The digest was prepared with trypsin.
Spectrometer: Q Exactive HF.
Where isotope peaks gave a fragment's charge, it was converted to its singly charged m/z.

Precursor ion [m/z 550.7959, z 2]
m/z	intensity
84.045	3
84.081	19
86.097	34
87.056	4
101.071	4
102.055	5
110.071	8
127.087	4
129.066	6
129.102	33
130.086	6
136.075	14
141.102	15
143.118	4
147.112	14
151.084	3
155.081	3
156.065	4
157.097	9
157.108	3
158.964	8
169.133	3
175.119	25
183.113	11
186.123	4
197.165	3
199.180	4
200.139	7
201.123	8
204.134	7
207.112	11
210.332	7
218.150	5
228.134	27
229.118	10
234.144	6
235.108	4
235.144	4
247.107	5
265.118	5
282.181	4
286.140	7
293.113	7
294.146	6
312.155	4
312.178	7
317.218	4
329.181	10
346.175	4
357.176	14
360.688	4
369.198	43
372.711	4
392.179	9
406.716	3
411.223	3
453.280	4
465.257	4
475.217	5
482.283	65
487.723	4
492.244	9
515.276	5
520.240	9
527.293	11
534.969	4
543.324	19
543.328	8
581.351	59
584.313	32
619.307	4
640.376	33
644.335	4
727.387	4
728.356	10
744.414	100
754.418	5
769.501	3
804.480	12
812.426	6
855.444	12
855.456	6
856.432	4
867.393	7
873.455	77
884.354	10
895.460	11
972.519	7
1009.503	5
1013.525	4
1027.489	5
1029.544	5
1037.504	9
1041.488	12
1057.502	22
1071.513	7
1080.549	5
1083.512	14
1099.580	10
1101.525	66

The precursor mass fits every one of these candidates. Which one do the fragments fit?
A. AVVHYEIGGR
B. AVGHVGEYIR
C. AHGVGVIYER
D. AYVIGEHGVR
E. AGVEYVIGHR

E: AGVEYVIGHR. Per candidate, the matched b and y ions number 5 for A, 5 for B, 3 for C, 4 for D and 16 for E.

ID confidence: very strong
Matched peaks:
- 175.12: y1
- 312.18: y2
- 369.20: y3
- 482.28: y4
- 581.35: y5
- 744.41: y6
- 372.71: y6++
- 873.46: y7
- 972.52: y8
- 1029.54: y9
- 515.28: y9++
- 129.07: b2
- 228.13: b3
- 357.18: b4
- 520.24: b5
- 619.31: b6
- 157.11: y1-H2O
- 465.26: y4-NH3
- 727.39: y6-NH3
- 855.44: y7-H2O
- 856.43: y7-NH3
- 101.07: a2
- 200.14: a3
- 329.18: a4
- 492.24: a5
- 129.10: int GV-CO
- 157.10: int GV
- 201.12: int VE-CO
- 229.12: int VE
- 265.12: int EY-CO
- 286.14: int GVE
- 293.11: int EY
- 392.18: int VEY
- 84.05: imm(E-H2O)
- 86.10: imm(L/I)
- 102.06: imm(E)
- 110.07: imm(H)
- 136.08: imm(Y)